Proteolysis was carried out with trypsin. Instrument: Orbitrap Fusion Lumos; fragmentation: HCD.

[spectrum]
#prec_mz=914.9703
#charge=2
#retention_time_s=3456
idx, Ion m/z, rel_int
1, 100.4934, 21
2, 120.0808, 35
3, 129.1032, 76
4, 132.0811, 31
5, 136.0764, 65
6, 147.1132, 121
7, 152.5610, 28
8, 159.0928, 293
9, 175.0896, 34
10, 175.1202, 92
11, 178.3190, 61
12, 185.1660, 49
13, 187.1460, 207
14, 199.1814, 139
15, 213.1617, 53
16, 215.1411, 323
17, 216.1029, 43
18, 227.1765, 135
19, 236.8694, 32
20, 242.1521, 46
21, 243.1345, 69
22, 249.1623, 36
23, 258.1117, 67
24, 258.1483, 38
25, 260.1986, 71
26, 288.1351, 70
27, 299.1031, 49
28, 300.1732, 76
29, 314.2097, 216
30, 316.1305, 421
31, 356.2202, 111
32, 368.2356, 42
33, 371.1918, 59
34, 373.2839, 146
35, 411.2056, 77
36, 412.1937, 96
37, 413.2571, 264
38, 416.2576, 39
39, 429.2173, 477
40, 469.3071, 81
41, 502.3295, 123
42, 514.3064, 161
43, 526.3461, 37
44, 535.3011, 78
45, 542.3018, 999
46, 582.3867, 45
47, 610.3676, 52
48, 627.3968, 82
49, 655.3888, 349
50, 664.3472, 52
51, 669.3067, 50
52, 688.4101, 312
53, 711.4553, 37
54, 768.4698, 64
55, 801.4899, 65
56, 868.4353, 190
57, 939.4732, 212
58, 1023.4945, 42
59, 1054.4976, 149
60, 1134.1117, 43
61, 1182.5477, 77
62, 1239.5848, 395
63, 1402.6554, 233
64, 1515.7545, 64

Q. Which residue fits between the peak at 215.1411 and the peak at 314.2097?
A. Spacing 99.0686 -> valine (V), residue mass 99.0684.

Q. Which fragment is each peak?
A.
- imm F, 120.0808
- imm Y, 136.0764
- y1, 175.1202
- a2, 187.1460
- b2, 215.1411
- b3, 314.2097
- y5, 535.3011
- y6, 664.3472
- y8, 868.4353
- y9, 939.4732
- y10, 1054.4976
- y11, 1182.5477
- y12, 1239.5848
- y13, 1402.6554
- y14, 1515.7545

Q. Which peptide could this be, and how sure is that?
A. TIVLYGQDAGFEGGVFR
Confidence in the match: 99%

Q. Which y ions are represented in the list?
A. y1, y5, y6, y8, y9, y10, y11, y12, y13 and y14.